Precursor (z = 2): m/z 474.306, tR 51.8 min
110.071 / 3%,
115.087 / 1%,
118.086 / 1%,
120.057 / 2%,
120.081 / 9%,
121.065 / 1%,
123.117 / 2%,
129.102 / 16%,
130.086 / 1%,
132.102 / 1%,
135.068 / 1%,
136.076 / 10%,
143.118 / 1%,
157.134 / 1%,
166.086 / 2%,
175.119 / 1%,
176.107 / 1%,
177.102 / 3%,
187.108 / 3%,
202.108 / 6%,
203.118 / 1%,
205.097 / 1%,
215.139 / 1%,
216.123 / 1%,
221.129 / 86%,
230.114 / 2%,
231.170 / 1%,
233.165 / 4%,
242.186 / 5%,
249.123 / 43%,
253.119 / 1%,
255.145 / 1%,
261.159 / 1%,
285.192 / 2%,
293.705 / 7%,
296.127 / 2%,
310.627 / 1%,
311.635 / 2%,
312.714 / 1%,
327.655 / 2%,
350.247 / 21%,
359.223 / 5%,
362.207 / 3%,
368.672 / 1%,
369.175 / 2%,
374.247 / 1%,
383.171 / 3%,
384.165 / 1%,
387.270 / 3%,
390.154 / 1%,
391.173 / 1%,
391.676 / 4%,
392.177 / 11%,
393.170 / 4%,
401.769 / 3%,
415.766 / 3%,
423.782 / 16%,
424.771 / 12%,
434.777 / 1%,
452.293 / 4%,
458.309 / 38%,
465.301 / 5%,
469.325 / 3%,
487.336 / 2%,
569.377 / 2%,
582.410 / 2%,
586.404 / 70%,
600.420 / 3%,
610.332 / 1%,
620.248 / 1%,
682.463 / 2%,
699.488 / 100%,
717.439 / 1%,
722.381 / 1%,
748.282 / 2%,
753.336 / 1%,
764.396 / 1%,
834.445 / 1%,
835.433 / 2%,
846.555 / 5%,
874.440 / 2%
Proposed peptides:
* TFLKARLV | very strong, 99%
Molecular formula: C45H78N12O10
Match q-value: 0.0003
Precursor neutral mass: 946.597 Da
Fragment assignments: 118.086 y_1; 120.081 imm F; 221.129 a_2; 231.170 y_2; 233.165 FL-CO internal; 242.186 LK internal; 249.123 b_2; 261.159 FL internal; 285.192 y_5-NH3++; 293.705 y_5++; 350.247 y_6++; 359.223 b_6++; 362.207 b_3; 387.270 y_3; 415.766 b_7++; 423.782 y_7++; 458.309 y_4; 465.301 precursor-H2O++; 469.325 LKAR internal; 569.377 y_5-NH3; 586.404 y_5; 682.463 y_6-NH3; 699.488 y_6; 717.439 b_6; 846.555 y_7

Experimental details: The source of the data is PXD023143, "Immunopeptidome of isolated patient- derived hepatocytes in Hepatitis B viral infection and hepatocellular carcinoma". Sample species: Homo sapiens. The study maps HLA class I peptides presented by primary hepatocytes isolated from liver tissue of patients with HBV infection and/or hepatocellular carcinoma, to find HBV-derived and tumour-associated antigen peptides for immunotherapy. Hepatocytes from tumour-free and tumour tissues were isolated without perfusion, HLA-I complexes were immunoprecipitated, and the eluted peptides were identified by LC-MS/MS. Experimental condition: extract: HLA-I bound peptides (immunoprecipitation). The workflow contained no protease digestion step. Acquisition: HCD on Orbitrap Fusion Lumos.